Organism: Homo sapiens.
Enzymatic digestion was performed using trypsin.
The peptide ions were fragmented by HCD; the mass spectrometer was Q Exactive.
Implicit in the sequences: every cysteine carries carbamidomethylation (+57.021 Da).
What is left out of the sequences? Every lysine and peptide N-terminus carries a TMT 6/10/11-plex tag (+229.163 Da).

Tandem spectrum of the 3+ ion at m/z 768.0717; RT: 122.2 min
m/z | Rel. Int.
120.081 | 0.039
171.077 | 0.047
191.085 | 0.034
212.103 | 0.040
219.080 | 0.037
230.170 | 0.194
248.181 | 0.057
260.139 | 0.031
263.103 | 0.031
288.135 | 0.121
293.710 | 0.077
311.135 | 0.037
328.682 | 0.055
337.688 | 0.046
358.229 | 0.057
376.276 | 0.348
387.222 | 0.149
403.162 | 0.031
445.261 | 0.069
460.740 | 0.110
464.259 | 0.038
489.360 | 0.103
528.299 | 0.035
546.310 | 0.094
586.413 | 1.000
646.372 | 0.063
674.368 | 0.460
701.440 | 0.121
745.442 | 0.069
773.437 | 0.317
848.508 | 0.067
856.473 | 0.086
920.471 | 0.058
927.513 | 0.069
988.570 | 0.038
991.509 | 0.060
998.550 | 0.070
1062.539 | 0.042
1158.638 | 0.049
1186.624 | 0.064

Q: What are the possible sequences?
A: QSTQVM(ox)AASM(ox)SAFDPLK
Match probability: 0.90

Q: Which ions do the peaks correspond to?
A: [(376.28, "y1"), (489.36, "y2"), (586.41, "y3"), (293.71, "y3(2+)"), (701.44, "y4"), (848.51, "y5"), (358.23, "b1"), (445.26, "b2"), (546.31, "b3"), (674.37, "b4"), (773.44, "b5"), (920.47, "b6"), (991.51, "b7"), (1062.54, "b8"), (988.57, "y7-H2O"), (528.30, "b3-H2O"), (856.47, "b6-CH4SO"), (927.51, "b7-CH4SO"), (998.55, "b8-CH4SO"), (646.37, "a4"), (745.44, "a5"), (191.09, "int(M(ox)A-CO)"), (219.08, "int(M(ox)A)"), (263.10, "int(FD)"), (120.08, "immonium F"), (230.17, "tag ion")]

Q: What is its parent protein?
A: Protein TFG (TFG, Q92734), residues 156 to 172.

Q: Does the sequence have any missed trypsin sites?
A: No, none.